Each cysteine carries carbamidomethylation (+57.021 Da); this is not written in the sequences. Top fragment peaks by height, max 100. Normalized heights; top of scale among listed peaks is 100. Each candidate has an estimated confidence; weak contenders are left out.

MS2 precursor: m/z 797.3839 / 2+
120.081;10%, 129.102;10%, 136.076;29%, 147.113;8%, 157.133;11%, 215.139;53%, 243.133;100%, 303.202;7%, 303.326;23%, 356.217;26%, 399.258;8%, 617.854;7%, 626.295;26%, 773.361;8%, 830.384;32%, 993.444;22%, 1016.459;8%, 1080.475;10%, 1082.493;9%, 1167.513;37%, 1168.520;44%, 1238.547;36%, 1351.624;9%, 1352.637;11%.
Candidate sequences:
#1 IELASSYGFCYGVK 99%
Calculated monoisotopic mass: 1592.7545 Da
Share of listed intensity explained: 88%
Bonds covered: 10 of 13
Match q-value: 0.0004
Measured neutral mass: 1592.753 Da
Order taken from the database: I1-E2, C10-Y11, G12-V13
Explained peaks: 120.081: imm(F); 129.102: y1-H2O; 136.076: imm(Y); 147.113: y1; 215.139: a2; 243.133: b2; 303.202: y3; 356.217: b3; 626.295: y5; 773.361: y6; 830.384: y7; 993.444: y8; 1080.475: y9; 1167.513: y10; 1168.520: y10 iso1; 1238.547: y11; 1351.624: y12; 1352.637: y12 iso1

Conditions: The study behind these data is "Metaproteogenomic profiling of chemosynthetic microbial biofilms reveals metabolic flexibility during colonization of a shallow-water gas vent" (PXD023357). Recorded for this sample: organism: microbial mat metagenome (Epsilon- and Gammaproteobacteria); material: filamentous microbial biofilm; setting: shallow-water marine gas vent, about 3 m depth; extract: total protein, Laemmli buffer and urea, in-gel trypsin digest; method: label-free nanoLC-MS/MS, C18, Q Exactive HF, data-dependent acquisition. Protein digestion was performed with trypsin.